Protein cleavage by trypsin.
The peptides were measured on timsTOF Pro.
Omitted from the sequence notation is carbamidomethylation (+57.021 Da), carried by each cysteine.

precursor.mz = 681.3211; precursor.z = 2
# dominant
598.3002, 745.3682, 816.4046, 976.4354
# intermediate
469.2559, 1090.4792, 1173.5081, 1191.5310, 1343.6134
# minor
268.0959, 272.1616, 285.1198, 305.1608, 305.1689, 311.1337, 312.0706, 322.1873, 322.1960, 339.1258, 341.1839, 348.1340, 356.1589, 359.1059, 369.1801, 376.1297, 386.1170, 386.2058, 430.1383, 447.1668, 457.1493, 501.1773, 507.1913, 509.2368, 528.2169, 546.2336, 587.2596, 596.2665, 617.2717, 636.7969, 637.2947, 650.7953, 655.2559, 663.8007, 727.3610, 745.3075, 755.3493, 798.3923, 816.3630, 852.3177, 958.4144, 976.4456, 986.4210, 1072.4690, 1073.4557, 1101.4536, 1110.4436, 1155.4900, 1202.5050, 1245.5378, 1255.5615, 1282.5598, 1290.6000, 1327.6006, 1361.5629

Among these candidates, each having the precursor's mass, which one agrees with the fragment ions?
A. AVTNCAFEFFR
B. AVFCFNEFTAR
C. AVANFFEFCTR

(A)
Matched b and y fragment ions: 14 for A, 4 for B and 3 for C.

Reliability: 0.99
Explained peaks: 322.1873 (y2), 469.2559 (y3), 598.3002 (y4), 745.3682 (y5), 816.4046 (y6), 976.4354 (y7), 1090.4792 (y8), 1191.5310 (y9), 596.2665 (y9(2+)), 1290.6000 (y10), 272.1616 (b3), 386.2058 (b4), 546.2336 (b5), 617.2717 (b6), 305.1608 (y2-NH3), 727.3610 (y5-H2O), 798.3923 (y6-H2O), 1072.4690 (y8-H2O), 1073.4557 (y8-NH3), 1173.5081 (y9-H2O), 587.2596 (y9-H2O(2+)), 636.7969 (y10-H2O(2+)), 369.1801 (b4-NH3), 376.1297 (int. TNC), 447.1668 (int. TNCA)